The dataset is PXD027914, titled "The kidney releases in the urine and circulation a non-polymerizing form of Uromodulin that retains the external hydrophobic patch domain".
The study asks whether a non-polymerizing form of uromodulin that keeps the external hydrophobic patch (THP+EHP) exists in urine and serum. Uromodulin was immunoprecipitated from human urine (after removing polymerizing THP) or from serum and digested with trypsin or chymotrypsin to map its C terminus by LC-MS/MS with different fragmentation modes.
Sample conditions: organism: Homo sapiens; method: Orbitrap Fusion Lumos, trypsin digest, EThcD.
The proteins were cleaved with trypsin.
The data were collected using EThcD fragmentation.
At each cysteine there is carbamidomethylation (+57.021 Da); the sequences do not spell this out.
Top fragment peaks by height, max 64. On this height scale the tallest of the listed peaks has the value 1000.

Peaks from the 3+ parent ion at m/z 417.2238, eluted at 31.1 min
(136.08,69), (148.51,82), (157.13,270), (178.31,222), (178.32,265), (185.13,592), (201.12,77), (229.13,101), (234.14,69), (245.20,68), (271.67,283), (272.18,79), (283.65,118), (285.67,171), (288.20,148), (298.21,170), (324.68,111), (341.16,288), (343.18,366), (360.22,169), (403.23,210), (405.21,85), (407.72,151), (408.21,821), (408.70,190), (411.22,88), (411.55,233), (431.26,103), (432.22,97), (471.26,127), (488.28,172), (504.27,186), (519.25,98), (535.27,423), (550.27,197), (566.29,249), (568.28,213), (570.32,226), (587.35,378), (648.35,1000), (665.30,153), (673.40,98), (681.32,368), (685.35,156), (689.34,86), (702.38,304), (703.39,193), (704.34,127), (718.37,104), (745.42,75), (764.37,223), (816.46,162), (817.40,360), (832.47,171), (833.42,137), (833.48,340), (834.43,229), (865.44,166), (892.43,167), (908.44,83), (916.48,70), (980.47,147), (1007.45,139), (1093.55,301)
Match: LDLARDYDLR [more likely than not]
Peak annotations:
681.32 y5
341.16 y5++
566.29 y4
411.55 precursor-NH3+++
403.23 y3
550.27 z4
665.30 z5
288.20 y2
283.65 y4++
411.22 precursor-H2O+++
272.18 z2
201.12 a2
136.08 Imm-Y